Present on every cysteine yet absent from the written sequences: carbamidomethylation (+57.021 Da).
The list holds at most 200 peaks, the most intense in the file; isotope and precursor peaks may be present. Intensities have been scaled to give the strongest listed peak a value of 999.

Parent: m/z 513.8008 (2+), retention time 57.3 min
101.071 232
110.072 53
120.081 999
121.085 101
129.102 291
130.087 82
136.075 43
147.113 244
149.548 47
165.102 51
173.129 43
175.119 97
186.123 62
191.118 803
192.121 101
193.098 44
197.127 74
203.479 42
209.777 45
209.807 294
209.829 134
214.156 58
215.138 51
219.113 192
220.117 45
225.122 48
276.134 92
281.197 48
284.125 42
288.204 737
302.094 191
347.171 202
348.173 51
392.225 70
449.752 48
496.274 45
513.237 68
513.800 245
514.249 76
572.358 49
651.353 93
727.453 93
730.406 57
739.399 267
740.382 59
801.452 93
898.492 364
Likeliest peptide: KPADVLDIR
Probability correct: 99%
Calculated monoisotopic mass: 1025.5869 Da | Precursor error: +0.1 ppm | Share of listed intensity explained: 28% | Backbone bonds with an ion: 5 of 8 | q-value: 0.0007 | From protein: Pyruvate kinase (BSQ49_06445, A0A3Q8CXL4) | Species: Liquorilactobacillus hordei
Peak annotations:
  175.119 y1
  284.125 int(PAD)
  288.204 y2
  392.225 y7-18^2
  449.752 y8^2
  496.274 int(PADVL)
  513.800 precursor^2
  730.406 y6
  739.399 b7
  801.452 y7
  898.492 y8

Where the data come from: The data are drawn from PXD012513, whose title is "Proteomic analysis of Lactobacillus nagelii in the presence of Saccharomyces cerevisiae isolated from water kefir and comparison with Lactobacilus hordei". Label-free proteomics of water kefir lactic acid bacteria (Lactobacillus nagelii and Lactobacillus hordei) grown alone or in co-culture with Saccharomyces cerevisiae, to predict metabolic exchange between bacteria and yeast. Cultures were grown in water kefir medium for 10 h in triplicate; this dataset holds a single-culture L. hordei run. The sample: organism: Liquorilactobacillus hordei; strain: TMW 1.1822; material: whole culture cells; treatment: none (single culture); time: 10 hour; medium: water kefir medium. Proteins were cut into peptides with trypsin. Measured on Q Exactive HF (HCD).